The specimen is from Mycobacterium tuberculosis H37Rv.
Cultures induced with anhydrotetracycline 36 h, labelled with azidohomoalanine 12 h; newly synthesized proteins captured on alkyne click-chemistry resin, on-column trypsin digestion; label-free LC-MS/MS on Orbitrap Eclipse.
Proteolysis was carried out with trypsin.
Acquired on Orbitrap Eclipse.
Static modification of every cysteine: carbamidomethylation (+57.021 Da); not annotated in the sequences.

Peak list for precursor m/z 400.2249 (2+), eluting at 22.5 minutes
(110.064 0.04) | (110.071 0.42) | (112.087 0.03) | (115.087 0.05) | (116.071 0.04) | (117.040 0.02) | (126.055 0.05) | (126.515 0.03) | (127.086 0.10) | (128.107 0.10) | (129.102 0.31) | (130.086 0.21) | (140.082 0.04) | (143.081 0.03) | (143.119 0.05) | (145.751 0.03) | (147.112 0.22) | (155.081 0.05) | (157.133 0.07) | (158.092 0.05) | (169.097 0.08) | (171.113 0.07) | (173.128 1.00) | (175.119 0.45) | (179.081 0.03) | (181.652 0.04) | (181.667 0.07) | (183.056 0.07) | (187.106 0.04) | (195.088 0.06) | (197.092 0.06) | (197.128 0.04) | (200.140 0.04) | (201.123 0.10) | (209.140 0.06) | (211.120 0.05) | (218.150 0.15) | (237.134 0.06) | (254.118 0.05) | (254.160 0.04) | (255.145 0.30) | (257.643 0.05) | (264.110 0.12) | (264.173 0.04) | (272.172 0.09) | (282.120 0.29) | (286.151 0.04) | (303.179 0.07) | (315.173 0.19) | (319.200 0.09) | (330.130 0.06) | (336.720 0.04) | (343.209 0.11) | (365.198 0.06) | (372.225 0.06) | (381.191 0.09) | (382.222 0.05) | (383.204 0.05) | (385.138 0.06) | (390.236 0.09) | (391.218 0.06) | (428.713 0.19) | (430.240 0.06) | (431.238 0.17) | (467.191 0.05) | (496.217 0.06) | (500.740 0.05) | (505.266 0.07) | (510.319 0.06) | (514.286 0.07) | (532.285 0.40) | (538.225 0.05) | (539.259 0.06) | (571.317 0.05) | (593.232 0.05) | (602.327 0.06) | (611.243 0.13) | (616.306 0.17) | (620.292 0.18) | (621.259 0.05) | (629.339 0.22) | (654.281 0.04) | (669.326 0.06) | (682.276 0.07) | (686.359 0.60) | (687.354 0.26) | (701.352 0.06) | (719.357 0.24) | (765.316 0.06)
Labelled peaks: y6 at 686.359, y1 at 175.119, y4 at 532.285, y5 at 629.339, y5(2+) at 315.173, y3 at 431.238, y2 at 303.179, b2 at 171.113, y6-NH3 at 669.326, prec-H2O(2+) at 391.218, a2 at 143.119, y1-NH3 at 158.092, y4-H2O(2+) at 257.643, y2-NH3 at 286.151, imm(R-NH3) at 112.087
Top candidate: IGPTQQR 0.99
Formula: C33H58N12O11 | Calculated monoisotopic mass: 798.4348 Da | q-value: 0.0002 | Taxon: Mycobacterium tuberculosis | Residues the ladder does not order: none
Probable co-eluting peptide: TVSGHVDDATAK/3 at m/z 400.87, with y1 at 147.112, b2 at 201.123, y2 at 218.150, y3 at 319.200, y4 at 390.236, y5 at 505.266, y6 at 620.292, y7 at 719.357